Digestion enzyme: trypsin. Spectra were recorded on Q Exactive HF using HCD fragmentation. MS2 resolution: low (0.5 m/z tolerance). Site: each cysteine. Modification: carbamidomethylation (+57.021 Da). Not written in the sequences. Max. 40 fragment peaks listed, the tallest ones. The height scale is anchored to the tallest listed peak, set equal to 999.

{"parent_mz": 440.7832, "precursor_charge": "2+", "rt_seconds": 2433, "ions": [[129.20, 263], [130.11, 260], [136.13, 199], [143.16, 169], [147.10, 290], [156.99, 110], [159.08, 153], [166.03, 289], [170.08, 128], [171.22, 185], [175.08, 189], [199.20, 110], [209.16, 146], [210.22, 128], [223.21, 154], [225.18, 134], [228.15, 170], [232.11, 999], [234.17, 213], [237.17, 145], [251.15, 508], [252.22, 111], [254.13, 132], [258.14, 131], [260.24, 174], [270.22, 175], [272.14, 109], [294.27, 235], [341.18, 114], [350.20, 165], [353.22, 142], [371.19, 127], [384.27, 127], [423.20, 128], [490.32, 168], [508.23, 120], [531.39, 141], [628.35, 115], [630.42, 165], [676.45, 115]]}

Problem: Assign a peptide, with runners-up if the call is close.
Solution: LHVASLIK (very high)

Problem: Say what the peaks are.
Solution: 147.10 y1; 260.24 y2; 531.39 y5; 630.42 y6; 384.27 y7++; 251.15 b2; 350.20 b3; 508.23 b5; 490.32 b5-H2O; 223.21 a2

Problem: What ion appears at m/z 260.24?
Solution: m/z 260.24 is labelled y2, which refers to the last 2 residues (IK), charge 1+.